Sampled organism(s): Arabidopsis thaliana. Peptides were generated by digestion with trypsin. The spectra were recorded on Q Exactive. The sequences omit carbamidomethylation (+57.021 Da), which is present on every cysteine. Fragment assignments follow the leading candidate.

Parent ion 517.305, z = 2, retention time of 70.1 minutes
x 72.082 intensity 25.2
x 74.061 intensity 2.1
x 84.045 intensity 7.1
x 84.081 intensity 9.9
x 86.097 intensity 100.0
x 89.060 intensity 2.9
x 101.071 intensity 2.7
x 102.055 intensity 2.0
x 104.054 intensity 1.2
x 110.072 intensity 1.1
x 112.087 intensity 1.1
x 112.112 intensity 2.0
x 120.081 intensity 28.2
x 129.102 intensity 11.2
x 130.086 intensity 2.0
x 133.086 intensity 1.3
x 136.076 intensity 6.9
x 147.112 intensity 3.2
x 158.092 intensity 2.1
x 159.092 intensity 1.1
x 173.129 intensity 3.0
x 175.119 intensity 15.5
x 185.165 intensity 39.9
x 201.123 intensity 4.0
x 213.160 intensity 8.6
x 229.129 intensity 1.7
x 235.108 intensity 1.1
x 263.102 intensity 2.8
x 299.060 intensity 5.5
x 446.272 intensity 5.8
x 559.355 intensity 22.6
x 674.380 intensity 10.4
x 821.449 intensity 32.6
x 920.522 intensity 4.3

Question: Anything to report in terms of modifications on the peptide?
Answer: No, none to report.

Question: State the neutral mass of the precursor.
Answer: 1032.595 Da = 2 × (m/z − 1.00728).

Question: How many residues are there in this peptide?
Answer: 9 residues long.

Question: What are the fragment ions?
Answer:
| m/z | ion |
|---|---|
| 86.097 | immonium L/I |
| 185.165 | a2 |
| 821.449 | y7 |
| 120.081 | immonium F |
| 72.082 | immonium V |
| 559.355 | y5 |
| 175.119 | y1 |
| 674.380 | y6 |
| 213.160 | b2 |
| 446.272 | y4 |
| 920.522 | y8 |
| 201.123 | LS internal |
| 173.129 | LS-28 internal |
| 263.102 | FD internal |
| 158.092 | y1-17 |
| 229.129 | y2-17 |
| 235.108 | FD-28 internal |
| 112.087 | immonium R-17 |

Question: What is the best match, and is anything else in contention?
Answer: IVFDLSLAR
P(correct): 99%